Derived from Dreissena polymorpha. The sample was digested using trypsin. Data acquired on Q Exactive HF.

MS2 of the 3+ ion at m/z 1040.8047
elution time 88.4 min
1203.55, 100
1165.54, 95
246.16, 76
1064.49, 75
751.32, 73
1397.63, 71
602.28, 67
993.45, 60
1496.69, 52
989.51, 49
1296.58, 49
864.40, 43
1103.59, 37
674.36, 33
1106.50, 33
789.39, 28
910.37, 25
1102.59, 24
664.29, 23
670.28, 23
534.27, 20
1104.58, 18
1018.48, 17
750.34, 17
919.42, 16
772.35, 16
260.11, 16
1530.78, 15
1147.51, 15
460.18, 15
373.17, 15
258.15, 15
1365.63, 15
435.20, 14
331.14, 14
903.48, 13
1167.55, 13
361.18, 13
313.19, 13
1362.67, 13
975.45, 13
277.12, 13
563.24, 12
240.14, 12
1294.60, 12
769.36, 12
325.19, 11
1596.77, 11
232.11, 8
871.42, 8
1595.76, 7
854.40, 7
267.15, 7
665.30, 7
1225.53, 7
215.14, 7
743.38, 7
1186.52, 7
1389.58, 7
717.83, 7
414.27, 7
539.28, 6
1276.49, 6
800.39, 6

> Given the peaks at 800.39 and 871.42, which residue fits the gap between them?
The gap comes to 71.03. The residue that fits is alanine (A), residue mass 71.04.

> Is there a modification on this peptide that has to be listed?
Yes, as follows: carbamidomethylation on C5 and carbamidomethylation on C13.

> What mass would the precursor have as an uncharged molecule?
Using (m/z − 1.00728) × 3, the mass is 3119.392 Da.

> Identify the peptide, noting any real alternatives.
{"VPSKC(cam)PMAFFEAC(cam)VVTMTAELSTSDDAR": "90%"}

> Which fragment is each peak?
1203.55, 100 n/a
1165.54, 95 n/a
246.16, 76 y2
1064.49, 75 y10
751.32, 73 y7
1397.63, 71 y13
602.28, 67 n/a
993.45, 60 y9
1496.69, 52 y14
989.51, 49 n/a
1296.58, 49 y12
864.40, 43 y8
1103.59, 37 n/a
674.36, 33 n/a
1106.50, 33 n/a
789.39, 28 n/a
910.37, 25 n/a
1102.59, 24 n/a
664.29, 23 y6
670.28, 23 n/a
534.27, 20 n/a
1104.58, 18 n/a
1018.48, 17 b9
750.34, 17 n/a
919.42, 16 n/a
772.35, 16 n/a
260.11, 16 n/a
1530.78, 15 n/a
1147.51, 15 y11-H2O
460.18, 15 n/a
373.17, 15 n/a
258.15, 15 n/a
1365.63, 15 b12
435.20, 14 n/a
331.14, 14 int AC(cam)V
903.48, 13 n/a
1167.55, 13 n/a
361.18, 13 y3
313.19, 13 int PSK
1362.67, 13 n/a
975.45, 13 y9-H2O
277.12, 13 int FE
563.24, 12 y5
240.14, 12 n/a
1294.60, 12 b11
769.36, 12 n/a
325.19, 11 n/a
1596.77, 11 y15 M+1
232.11, 8 n/a
871.42, 8 b8
1595.76, 7 y15
854.40, 7 n/a
267.15, 7 n/a
665.30, 7 n/a
1225.53, 7 n/a
215.14, 7 n/a
743.38, 7 n/a
1186.52, 7 n/a
1389.58, 7 n/a
717.83, 7 n/a
414.27, 7 n/a
539.28, 6 n/a
1276.49, 6 n/a
800.39, 6 b7
Further peaks fit a co-eluting peptide: MGAEAVLALMDATPDTPAC(cam)VISLDGNQTVR (3+, m/z 1039.51): b3 260.11, y6 674.36, b8 743.38, y7 789.39, y9 989.51, y10 1102.59